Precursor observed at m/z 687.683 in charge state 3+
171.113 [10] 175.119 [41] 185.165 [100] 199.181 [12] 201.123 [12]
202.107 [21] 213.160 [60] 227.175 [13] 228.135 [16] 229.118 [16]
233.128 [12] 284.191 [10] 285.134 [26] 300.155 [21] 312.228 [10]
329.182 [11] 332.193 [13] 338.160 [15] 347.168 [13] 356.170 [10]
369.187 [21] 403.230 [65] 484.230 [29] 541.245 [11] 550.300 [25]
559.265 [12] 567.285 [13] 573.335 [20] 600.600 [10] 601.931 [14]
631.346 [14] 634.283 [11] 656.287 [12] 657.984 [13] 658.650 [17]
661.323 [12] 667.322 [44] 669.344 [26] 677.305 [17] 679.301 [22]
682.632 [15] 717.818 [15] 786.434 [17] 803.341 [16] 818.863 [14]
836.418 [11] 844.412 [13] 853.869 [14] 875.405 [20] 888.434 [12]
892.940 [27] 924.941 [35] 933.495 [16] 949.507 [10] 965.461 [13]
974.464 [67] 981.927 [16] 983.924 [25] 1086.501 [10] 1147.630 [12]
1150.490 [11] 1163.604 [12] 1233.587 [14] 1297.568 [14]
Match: VIVLTTHFM[+15.9949]DEADLLGDR
Match probability: 99%
Elemental formula: C90H145N23O30S
Theoretical neutral mass: 2060.0248 Da
Share of listed intensity explained: 33%
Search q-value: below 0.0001
Residues the ladder does not order: V1-I2, M9-D10, E11-D13, G16-D17
Peak annotations:
  185.165 a2
  213.160 b2
  175.119 y1
  924.941 y16^2+
  892.940 y16-CH4SO^2+
  300.155 ADL internal
  875.405 y15^2+
  573.335 y5
  717.818 y12^2+
  818.863 y14^2+
  1297.568 y11
  347.168 y3
  888.434 y8
  1150.490 y10
  1086.501 y10-CH4SO
  312.228 b3

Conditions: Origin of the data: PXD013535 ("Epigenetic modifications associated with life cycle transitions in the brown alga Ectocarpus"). Source organism: Ectocarpus siliculosus. Sample details: strain: Ec32; material: histones from isolated nuclei; extract: acid-extracted histones, SDS-PAGE gel band, protease digest. The protease here was trypsin. The fragmentation method was HCD, and the measurements were made on Q Exactive HF-X.